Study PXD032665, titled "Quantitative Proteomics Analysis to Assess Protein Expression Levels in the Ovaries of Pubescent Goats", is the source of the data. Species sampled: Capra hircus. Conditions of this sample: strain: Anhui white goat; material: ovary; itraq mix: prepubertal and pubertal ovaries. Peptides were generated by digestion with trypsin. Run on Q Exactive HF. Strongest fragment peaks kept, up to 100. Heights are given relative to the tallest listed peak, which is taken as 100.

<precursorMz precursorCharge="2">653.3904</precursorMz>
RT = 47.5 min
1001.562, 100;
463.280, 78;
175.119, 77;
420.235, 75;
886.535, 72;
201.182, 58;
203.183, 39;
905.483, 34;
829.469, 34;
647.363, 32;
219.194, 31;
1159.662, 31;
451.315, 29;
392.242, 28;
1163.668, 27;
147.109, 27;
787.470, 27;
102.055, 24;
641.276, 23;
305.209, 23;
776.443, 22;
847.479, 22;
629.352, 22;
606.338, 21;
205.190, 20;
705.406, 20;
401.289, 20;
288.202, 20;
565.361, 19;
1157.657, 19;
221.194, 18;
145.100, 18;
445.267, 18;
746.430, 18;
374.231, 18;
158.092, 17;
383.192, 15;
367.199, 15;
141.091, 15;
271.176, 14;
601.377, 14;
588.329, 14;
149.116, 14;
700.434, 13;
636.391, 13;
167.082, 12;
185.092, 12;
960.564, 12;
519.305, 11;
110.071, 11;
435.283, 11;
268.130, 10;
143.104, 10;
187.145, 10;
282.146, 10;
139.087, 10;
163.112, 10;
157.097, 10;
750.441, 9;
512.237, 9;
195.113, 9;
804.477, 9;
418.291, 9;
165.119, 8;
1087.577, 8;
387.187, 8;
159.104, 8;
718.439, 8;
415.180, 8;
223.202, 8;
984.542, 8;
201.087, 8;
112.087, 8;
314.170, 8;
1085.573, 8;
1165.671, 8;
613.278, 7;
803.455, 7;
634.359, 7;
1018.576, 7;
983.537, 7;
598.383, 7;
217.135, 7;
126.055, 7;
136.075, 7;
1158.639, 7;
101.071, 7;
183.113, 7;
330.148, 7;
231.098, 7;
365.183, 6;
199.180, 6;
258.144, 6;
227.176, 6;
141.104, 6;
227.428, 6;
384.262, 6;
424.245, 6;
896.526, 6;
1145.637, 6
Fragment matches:
y1 +R	175.12
y2 +L	288.20
y3 +L	401.29
y5 +AE	601.38
y6 +V	700.43
y7 +S	787.47
y8 +V	886.54
b1 +[iTRAQ8plex]-D	420.24
b2 +V	519.31
b3 +S	606.34
b4 +V	705.41
b5 +A	776.44
b6 +E	905.48
b7 +L	1018.58
y1-NH3	158.09
y2-NH3	271.18
y3-NH3	384.26
b3-H2O	588.33
a1	392.24
internal SVA	258.14
internal AEL	314.17
internal SVAE	387.19
immonium E	102.06
immonium R-NH3	112.09
Proposed peptides:
1. [iTRAQ8plex]-DVSVAELLR | 90%
PTMs: an iTRAQ 8-plex tag on the N-terminus | Bonds covered: 8 of 8 | Neutral mass: 1304.766 Da | Order not fixed by the main ion series: none
Likely co-fragmented peptide: [iTRAQ8plex]-SAPSVTLFPPSTEELNANK[iTRAQ8plex] [z=4] - y1 451.32, b2 463.28, y2 565.36, b4 647.36, b5 746.43, y4 750.44, b6 847.48, b7 960.56